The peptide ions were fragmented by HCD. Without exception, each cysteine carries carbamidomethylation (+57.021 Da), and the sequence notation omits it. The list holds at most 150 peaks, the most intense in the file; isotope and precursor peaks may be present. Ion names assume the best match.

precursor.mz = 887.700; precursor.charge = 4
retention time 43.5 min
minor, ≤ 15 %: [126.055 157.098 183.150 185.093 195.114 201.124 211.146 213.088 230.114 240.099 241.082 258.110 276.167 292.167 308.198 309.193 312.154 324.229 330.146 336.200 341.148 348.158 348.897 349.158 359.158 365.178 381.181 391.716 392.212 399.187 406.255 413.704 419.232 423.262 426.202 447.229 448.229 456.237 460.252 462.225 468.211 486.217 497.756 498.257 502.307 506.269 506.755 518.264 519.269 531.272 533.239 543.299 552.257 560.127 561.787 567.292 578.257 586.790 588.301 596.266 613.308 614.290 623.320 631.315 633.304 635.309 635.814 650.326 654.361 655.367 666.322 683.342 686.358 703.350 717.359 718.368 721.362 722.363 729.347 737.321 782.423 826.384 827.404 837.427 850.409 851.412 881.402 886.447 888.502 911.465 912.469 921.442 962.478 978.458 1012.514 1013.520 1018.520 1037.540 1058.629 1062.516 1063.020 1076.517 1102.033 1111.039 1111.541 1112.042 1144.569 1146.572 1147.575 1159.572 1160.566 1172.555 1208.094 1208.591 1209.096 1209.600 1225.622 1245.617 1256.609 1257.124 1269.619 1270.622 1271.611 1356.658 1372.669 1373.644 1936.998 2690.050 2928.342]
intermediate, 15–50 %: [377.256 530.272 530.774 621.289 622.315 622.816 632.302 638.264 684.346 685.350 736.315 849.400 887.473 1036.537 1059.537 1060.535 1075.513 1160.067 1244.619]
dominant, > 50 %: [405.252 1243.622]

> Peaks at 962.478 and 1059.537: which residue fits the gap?
The distance between the peaks is 97.059, which fits the residue mass of proline (P), 97.053.

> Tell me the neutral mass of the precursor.
First m/z − 1.00728, then × 4: 3546.771 Da.

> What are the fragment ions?
y2 +TR (276.167) | y5 +SEE (621.289) | y6 +D (736.315) | y7 +L (849.400) | y8 +I (962.478) | y9 +P (1059.537) | y9(2+) (530.272) | y10 +S (1146.572) | y11 +P (1243.622) | y11(2+) (622.315) | y12 +E (1372.669) | y19(2+) (1062.516) | y20(2+) +P (1111.039) | y21(2+) +P (1159.572) | y22(2+) +P (1208.094) | y23(2+) +P (1256.609) | b7 (729.347) | b10 +PPL (1036.537) | y11-H2O (1225.622) | y11-H2O(2+) (613.308) | y20-H2O(2+) (1102.033) | b3-H2O (312.154) | b4-H2O (399.187) | b5-H2O (486.217) | b10-H2O (1018.520) | a2 (201.124) | internal PS-CO (157.098) | internal PL-CO (183.150) | internal PS (185.093) | internal PP (195.114) | internal PL (211.146) | internal TQ (230.114) | internal QE-H2O (240.099) | internal QE (258.110) | internal PPP (292.167) | internal PPL (308.198) | internal PIL (324.229) | internal QET-H2O (341.148) | internal QET (359.158) | internal PPPL (405.252) | internal PAQE (426.202) | internal PPPLP (502.307) | internal PPPL M+1 (406.255) | y9(2+) M+1 (530.774) | y9(2+) M+2 (531.272) | y11(2+) M+1 (622.816) | y11(2+) M+2 (623.320) | y6 M+1 (737.321) | y7 M+1 (850.409) | y7 M+2 (851.412) | b10 M+1 (1037.540) | y9 M+1 (1060.535) | y19(2+) M+1 (1063.020) | y20(2+) M+1 (1111.541) | y20(2+) M+2 (1112.042) | y10 M+1 (1147.575) | y21(2+) M+1 (1160.067) | y21(2+) M+2 (1160.566) | y22(2+) M+1 (1208.591) | y22(2+) M+2 (1209.096) | y22(2+) M+3 (1209.600) | y11 M+1 (1244.619) | y11 M+2 (1245.617)

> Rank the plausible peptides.
EVTSSQPPPLPPPPPPAQETQEPSPILDSEETR (99%)

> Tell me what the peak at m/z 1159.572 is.
You are looking at y21(2+) at m/z 1159.572, which corresponds to the last 21 residues (PPPPAQETQEPSPILDSEETR), charge 2+.

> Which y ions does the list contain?
y2, y5, y6, y7, y8, y9, y10, y11, y12, y19, y20, y21, y22 and y23.